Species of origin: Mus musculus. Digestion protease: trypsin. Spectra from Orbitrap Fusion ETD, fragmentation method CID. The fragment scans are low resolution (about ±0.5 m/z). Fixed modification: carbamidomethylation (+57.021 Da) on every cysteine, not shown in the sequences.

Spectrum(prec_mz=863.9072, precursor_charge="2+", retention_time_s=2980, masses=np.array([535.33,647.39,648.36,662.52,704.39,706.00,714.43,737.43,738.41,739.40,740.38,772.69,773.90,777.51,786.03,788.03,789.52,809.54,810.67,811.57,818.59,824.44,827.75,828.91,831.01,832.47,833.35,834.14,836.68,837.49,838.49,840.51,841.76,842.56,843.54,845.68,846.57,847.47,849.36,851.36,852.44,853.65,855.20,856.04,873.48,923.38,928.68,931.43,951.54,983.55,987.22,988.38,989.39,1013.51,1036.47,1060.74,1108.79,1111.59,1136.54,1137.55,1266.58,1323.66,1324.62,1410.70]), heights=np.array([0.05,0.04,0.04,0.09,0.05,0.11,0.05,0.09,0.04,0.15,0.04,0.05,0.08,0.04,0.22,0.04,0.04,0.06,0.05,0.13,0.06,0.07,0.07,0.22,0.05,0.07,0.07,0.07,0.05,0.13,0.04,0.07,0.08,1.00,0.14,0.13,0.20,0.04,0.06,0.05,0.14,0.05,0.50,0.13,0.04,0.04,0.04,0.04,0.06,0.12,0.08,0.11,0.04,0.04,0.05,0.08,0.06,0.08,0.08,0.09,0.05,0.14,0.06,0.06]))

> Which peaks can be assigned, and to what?
535.33 [y5], 739.40 [y7 +GF], 852.44 [y8 +I], 983.55 [y9 +M], 1111.59 [y10 +K], 1323.66 [y12 +PD], 662.52 [y12(2+)], 1410.70 [y13 +S], 706.00 [y13(2+)], 786.03 [y14(2+) +C], 988.38 [b8], 855.20 [precursor-H2O(2+)], 740.38 [y7+i], 989.39 [b8+i], 1324.62 [y12+i]

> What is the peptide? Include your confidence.
[+43.0058]-ICSPDKMIGFSETAK
Conf.: probable, 85%

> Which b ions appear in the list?
b8.

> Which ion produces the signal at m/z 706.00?
The annotation at m/z 706.00 is y13(2+), which stands for the last 13 residues (SPDKMIGFSETAK), charge 2+.